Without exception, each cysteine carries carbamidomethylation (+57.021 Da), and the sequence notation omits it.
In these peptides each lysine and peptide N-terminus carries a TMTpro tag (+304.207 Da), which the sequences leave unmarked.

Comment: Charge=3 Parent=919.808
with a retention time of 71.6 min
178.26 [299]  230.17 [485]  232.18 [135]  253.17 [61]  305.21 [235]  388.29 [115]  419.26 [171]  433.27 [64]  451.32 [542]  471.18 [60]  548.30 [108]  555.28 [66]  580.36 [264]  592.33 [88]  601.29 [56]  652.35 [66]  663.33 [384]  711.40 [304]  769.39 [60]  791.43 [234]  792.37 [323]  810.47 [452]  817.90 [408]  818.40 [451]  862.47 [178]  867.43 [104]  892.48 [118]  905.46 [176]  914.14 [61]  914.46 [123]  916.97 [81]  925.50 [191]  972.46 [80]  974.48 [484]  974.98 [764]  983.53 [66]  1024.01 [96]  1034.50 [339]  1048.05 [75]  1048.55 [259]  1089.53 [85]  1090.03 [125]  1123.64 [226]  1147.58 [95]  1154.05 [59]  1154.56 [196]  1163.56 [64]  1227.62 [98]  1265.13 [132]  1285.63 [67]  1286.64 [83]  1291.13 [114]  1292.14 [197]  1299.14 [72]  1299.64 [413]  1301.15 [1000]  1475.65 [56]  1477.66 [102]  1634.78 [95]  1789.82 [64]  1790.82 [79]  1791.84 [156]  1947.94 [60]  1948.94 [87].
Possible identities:
#1 NEDELELRESDVVDVMEK | 99%
Chemical formula: C104[13C]14H195N25[15N]4O43S
Explained intensity: 58%
Backbone bonds with an ion: 15 of 17
Protein: Sorbin and SH3 domain-containing protein 2 (Sorbs2, Q3UTJ2)
Protein positions: 1136-1153
Residues whose order the peaks leave open: E9-D11
Fragment matches: 305.21 intact tag; 419.26 b1; 451.32 y1; 548.30 b2; 580.36 y2; 652.35 b8²⁺; 663.33 b3; 711.40 y3; 792.37 b4; 810.47 y4; 817.90 b11²⁺; 818.40 b11²⁺ M+1; 862.47 y12²⁺; 867.43 b12²⁺; 905.46 b5; 914.14 prec-NH3³⁺; 916.97 b13²⁺; 925.50 y5; 974.48 b14²⁺; 974.98 b14²⁺ M+1; 983.53 y14²⁺; 1024.01 b15²⁺; 1034.50 b6; 1048.05 y15²⁺; 1089.53 b16²⁺; 1090.03 b16²⁺ M+1; 1123.64 y7; 1147.58 b7; 1154.05 b17²⁺; 1634.78 b11; 1947.94 b14; 1948.94 b14 M+1

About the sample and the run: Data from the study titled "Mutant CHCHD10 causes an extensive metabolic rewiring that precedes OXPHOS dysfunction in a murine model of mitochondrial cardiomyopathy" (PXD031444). Sample origin: Mus musculus. Sample details: material: heart. Digested with trypsin. Instrument: Orbitrap Fusion Lumos (fragmentation by HCD).